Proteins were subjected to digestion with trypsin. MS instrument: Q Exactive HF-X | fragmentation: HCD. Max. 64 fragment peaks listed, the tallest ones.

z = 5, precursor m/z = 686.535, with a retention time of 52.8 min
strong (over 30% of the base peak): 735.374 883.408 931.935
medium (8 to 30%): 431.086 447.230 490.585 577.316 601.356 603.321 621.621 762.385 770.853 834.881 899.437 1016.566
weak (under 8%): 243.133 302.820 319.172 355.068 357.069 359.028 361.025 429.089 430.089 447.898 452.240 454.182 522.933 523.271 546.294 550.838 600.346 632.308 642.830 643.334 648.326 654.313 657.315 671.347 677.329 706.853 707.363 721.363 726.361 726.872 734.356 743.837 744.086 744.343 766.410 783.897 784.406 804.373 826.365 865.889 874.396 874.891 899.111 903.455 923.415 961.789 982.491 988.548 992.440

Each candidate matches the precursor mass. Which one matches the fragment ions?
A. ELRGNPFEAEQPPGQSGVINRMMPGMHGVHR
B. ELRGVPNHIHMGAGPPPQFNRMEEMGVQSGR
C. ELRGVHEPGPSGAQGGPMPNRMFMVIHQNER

B, that is, ELRGVPNHIHMGAGPPPQFNRMEEMGVQSGR. Per candidate, the matched b and y ions number 2 for A, 26 for B and 2 for C.

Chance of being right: 0.99
Annotated peaks: 319.17 [y3], 447.23 [y4], 546.29 [y5], 603.32 [y6], 734.36 [y7], 992.44 [y9], 770.85 [y13++], 834.88 [y14++], 883.41 [y15++], 931.94 [y16++], 621.62 [y16+++], 243.13 [b2], 766.41 [b7], 452.24 [b8++], 1016.57 [b9], 577.32 [b10++], 642.83 [b11++], 671.35 [b12++], 447.90 [b12+++], 706.85 [b13++], 735.37 [b14++], 490.59 [b14+++], 783.90 [b15++], 522.93 [b15+++], 899.11 [b24+++], 961.79 [b26+++], 826.37 [y14-NH3++], 874.40 [y15-H2O++], 874.89 [y15-NH3++], 923.42 [y16-NH3++], 726.36 [b14-H2O++], 726.87 [b14-NH3++], 643.33 [internal PQFNR], 523.27 [b15+++ iso1]